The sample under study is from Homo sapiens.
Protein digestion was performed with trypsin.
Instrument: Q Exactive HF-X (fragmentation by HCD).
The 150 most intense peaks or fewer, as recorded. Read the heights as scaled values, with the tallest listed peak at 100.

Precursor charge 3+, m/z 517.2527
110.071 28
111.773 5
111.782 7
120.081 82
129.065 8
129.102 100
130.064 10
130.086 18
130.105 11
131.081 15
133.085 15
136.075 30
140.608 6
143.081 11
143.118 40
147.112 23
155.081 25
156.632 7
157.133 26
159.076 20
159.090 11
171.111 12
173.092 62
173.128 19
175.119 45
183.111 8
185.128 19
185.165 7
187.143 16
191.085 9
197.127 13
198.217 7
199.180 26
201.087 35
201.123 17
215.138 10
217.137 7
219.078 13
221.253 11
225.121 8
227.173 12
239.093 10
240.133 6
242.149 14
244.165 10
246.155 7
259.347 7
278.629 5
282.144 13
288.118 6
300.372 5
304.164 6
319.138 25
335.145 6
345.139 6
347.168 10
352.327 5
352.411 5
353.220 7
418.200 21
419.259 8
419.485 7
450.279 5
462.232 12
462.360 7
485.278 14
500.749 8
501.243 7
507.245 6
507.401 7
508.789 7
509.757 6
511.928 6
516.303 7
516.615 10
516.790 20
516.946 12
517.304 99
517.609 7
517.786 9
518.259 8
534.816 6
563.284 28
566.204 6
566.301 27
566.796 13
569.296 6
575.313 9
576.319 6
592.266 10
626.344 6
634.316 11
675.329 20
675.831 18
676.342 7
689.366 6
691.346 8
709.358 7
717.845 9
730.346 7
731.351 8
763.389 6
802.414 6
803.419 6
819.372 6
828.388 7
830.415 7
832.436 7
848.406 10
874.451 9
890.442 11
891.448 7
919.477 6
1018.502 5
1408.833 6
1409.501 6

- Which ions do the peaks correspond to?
  175.119 y1; 335.145 y3; 691.346 y6; 890.442 y8; 1018.502 y9; 509.757 y9++; 566.301 y10++; 675.329 y12++; 201.087 b2; 288.118 b3; 500.749 y9-H2O++; 501.243 y9-NH3++; 731.351 y13-NH3++; 173.092 a2; 675.831 y12++ iso1; 891.448 y8 iso1

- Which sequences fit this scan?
  AESMLQQADKLGCR - 0.99

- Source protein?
  Plastin-3 (PLS3, P13797), residues 337 to 350.

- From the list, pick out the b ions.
  b2 and b3.

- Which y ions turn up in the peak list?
  y1, y3, y6, y8, y9, y10 and y12.